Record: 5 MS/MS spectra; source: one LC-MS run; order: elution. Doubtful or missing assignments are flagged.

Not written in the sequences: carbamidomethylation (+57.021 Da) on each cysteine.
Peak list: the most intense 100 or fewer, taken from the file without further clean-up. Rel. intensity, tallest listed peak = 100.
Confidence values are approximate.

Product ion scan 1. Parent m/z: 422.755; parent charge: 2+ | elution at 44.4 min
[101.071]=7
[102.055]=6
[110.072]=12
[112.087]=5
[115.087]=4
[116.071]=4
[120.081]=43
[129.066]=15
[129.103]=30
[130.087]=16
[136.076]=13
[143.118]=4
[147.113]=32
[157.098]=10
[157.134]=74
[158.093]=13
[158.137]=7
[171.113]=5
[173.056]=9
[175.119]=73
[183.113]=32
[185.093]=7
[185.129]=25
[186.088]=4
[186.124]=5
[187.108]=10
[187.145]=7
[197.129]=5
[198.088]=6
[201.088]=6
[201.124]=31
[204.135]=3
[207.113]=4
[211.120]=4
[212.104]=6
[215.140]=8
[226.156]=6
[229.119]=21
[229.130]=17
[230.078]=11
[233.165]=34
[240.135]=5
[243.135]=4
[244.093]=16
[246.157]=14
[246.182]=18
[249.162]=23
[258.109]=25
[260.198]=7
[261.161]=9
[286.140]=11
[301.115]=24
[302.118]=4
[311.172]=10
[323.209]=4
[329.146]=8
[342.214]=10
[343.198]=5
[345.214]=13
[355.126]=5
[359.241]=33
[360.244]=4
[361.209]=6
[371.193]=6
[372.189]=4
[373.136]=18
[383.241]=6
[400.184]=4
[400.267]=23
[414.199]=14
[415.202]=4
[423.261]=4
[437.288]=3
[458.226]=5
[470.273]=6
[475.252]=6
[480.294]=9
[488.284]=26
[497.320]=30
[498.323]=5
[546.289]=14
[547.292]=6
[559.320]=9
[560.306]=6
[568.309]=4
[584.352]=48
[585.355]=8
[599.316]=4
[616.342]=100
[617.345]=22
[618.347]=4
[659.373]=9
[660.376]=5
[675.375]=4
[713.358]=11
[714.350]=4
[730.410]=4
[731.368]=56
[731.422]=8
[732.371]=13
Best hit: LFSPPKR, probability 0.80
Observed mass: 843.495 Da
Explained peaks: 112.087 (immonium R-17), 120.081 (immonium F), 158.093 (y1-17), 175.119 (y1), 233.165 (a2), 249.162 (y4(2+)), 261.161 (b2), 323.209 (int PPK), 383.241 (y3-17), 400.267 (y3), 480.294 (y4-17), 497.320 (y4), 498.323 (y4 M+1), 584.352 (y5), 585.355 (y5 M+1), 731.422 (y6)

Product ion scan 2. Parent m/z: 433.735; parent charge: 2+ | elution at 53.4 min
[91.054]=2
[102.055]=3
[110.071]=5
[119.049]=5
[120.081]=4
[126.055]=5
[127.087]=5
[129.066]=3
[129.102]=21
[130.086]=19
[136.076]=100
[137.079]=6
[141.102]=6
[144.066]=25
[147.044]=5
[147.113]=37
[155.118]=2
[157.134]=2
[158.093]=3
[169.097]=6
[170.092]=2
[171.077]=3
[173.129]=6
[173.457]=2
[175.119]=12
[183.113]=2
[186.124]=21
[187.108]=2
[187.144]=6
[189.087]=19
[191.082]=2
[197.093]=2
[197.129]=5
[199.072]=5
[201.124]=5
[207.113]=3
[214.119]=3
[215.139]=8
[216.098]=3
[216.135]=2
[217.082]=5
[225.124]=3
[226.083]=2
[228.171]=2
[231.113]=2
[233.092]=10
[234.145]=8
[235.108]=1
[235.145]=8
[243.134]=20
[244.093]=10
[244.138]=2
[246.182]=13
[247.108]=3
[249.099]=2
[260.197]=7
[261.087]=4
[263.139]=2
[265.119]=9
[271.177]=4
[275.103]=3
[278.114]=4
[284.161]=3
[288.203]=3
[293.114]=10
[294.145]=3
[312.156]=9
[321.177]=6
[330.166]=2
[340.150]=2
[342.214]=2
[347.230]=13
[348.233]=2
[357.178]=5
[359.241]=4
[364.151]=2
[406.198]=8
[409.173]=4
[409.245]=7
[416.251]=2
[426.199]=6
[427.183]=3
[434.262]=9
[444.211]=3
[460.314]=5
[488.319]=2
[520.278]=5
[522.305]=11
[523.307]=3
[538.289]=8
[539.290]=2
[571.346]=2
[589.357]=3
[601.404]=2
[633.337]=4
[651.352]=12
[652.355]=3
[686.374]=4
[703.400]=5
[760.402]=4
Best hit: YNEISIK, probability 0.98
Calculated mass: 865.4545 Da; Explained intensity: 38%; Observed mass: 865.455 Da
Explained peaks: 102.055 (immonium E), 129.102 (y1-18), 130.086 (y1-17), 136.076 (immonium Y), 137.079 (immonium Y M+1), 147.113 (y1), 260.197 (y2), 261.087 (b2-17), 278.114 (b2), 312.156 (int EIS-18), 330.166 (int EIS), 347.230 (y3), 348.233 (y3 M+1), 357.178 (int NEI), 444.211 (int NEIS), 460.314 (y4), 571.346 (y5-18), 589.357 (y5), 686.374 (y6-17), 703.400 (y6)

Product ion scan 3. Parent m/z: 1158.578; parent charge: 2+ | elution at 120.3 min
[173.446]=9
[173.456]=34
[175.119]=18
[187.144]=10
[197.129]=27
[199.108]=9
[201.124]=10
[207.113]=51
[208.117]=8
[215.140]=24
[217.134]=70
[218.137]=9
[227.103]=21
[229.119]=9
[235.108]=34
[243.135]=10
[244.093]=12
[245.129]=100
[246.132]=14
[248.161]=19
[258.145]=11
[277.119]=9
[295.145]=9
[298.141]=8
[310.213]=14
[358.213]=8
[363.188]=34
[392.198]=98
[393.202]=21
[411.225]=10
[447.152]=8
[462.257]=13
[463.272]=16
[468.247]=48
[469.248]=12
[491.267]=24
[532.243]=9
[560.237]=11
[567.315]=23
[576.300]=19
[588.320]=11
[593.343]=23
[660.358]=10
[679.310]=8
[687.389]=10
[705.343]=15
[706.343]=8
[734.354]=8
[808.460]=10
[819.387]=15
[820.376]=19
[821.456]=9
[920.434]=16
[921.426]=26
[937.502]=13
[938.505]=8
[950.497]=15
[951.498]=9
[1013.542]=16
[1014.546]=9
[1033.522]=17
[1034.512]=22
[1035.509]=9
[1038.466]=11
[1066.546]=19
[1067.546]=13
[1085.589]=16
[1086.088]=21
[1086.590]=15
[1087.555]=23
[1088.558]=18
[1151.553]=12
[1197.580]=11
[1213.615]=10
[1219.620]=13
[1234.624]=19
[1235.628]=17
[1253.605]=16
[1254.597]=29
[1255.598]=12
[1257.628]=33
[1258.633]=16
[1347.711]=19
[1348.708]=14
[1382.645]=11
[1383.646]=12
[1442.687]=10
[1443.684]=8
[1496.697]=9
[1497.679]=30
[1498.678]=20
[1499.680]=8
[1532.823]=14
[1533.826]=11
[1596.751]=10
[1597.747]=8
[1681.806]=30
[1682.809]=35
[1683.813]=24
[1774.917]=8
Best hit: none found
Observed mass: 2315.141 Da

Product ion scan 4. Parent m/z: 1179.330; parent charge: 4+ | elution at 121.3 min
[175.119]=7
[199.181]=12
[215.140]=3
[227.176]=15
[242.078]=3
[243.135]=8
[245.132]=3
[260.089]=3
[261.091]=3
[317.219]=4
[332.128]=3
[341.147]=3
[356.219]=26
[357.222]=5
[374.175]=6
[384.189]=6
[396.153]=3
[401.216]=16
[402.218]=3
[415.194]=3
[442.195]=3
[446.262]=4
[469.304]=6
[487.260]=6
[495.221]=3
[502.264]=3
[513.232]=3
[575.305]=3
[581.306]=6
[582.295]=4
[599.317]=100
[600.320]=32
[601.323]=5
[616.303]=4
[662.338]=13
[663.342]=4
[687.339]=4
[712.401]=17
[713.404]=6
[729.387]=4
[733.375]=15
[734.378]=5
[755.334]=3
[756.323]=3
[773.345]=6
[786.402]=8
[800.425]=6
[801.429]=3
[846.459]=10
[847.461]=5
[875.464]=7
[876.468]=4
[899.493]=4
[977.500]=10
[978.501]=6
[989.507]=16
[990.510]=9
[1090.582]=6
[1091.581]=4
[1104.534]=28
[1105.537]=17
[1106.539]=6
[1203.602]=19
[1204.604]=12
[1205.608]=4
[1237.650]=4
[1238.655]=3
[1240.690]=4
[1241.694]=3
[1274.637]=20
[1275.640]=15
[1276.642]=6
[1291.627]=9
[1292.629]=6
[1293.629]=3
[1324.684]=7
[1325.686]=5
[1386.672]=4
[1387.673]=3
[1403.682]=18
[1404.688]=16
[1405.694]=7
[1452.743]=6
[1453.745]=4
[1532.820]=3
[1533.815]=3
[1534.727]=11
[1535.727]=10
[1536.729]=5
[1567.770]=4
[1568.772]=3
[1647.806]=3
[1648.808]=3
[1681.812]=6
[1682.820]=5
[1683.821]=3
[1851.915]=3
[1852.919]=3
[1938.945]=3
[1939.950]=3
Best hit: unidentified
Observed mass: 4713.291 Da

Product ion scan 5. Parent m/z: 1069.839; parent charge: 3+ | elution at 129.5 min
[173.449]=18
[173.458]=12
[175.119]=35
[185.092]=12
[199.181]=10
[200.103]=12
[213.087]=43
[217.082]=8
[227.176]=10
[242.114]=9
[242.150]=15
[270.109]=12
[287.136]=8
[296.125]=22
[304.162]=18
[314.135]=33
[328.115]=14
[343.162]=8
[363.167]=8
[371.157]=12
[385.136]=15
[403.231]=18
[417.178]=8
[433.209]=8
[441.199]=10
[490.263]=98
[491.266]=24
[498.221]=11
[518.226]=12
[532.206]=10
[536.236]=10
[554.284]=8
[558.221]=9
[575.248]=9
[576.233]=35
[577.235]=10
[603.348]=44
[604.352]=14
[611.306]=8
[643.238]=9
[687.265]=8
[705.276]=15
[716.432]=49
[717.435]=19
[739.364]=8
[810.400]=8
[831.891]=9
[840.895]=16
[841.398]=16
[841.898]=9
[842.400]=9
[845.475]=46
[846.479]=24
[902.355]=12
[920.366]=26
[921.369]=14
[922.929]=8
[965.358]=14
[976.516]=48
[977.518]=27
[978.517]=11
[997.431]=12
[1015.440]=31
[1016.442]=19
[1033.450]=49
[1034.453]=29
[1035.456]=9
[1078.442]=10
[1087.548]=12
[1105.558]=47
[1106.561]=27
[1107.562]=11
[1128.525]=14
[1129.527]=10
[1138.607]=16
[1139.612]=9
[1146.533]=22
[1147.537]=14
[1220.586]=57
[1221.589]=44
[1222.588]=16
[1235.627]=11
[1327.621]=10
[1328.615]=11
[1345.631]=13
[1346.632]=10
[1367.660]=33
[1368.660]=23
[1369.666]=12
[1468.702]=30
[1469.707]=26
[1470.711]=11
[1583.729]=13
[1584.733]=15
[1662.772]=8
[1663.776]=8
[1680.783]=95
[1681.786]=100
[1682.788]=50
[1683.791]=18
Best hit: unidentified
Observed mass: 3206.495 Da

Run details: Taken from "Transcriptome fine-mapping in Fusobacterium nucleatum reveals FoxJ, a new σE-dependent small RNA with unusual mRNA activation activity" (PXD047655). The sample is from Fusobacterium nucleatum subsp. nucleatum ATCC 23726. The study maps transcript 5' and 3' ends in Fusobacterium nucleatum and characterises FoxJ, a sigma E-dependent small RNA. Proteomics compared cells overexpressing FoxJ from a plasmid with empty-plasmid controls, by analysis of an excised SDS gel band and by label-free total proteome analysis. Recorded for this sample: strain: ATCC 23726; material: cells; genome: NZ_CP028109.1. Digestion was done with trypsin. Data were collected with HCD fragmentation on Orbitrap Fusion.